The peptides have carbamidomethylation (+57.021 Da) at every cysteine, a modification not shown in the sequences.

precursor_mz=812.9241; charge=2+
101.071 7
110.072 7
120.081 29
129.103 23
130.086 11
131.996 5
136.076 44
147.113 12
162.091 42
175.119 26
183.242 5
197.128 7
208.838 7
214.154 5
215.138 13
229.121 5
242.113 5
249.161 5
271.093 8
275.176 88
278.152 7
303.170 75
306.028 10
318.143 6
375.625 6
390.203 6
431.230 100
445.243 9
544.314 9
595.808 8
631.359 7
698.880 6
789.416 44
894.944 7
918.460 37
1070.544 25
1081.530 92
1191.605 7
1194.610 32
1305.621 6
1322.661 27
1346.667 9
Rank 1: [Delta:H(2)C(2)]-IYQIYEGTSQIQR
Posterior probability: 80%
Competing matches: n/a
Peak identities: 101.071 (imm(Q)), 136.076 (imm(Y)), 175.119 (y1), 275.176 (a2), 303.170 (b2), 431.230 (b3), 544.314 (b4), 631.359 (y5), 789.416 (y7), 918.460 (y8), 1081.530 (b9), 1194.610 (y10), 1305.621 (b11-NH3), 1322.661 (b11)

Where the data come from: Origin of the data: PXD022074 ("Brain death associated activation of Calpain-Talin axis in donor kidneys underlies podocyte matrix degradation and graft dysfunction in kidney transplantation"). The origin of the sample is Homo sapiens. The sample: run type: fraction series; material: kidney cortex biopsy, pooled; fraction: gel slice 15. Enzymatic digestion was performed using trypsin. For these measurements the instrument was Q Exactive HF.